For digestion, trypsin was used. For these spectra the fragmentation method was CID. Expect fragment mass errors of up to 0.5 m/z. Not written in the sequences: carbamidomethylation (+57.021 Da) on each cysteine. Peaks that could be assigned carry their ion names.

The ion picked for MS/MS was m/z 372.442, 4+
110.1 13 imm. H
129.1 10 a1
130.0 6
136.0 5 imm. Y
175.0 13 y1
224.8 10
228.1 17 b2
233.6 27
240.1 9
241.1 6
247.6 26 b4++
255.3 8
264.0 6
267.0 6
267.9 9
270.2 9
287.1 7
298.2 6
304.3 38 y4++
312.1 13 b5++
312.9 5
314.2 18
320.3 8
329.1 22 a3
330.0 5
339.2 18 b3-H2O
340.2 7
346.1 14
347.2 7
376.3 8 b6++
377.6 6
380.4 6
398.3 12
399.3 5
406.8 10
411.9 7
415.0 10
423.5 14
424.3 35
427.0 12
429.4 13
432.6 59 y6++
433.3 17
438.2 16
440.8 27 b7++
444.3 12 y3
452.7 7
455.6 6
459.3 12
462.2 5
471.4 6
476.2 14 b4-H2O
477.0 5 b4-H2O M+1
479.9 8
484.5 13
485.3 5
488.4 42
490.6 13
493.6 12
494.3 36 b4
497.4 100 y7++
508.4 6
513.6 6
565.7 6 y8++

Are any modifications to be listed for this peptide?
None to report.

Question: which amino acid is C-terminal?
Arginine, R.

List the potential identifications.
RAEHEQEYIRR (prob. 0.99)